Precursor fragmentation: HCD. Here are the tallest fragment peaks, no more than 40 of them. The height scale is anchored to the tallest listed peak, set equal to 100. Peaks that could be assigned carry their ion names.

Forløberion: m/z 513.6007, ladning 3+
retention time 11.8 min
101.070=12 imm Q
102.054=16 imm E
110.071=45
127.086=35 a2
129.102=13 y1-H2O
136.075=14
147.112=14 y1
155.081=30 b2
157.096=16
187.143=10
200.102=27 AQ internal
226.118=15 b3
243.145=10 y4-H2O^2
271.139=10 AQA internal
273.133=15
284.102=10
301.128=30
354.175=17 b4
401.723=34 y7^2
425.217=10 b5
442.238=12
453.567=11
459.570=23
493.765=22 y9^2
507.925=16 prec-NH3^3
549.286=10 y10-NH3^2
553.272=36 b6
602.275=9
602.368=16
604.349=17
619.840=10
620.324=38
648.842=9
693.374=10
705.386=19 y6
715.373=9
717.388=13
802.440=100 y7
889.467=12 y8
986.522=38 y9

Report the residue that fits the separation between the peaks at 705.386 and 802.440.
With a residue mass of 97.053, proline (P) matches the gap of 97.054.

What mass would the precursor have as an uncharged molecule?
1537.780 Da, found by subtracting 1.00728 from the m/z and multiplying the difference by 3.

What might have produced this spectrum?
GPAQAQPSPTTERAK
Certainty: very strong
Runners-up: none found

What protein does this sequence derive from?
Bridging integrator 2 (BIN2, Q9UBW5), residues 342 to 356.

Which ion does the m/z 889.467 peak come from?
Peak at m/z 889.467, assigned y8: the last 8 residues (SPTTERAK), charge 1+.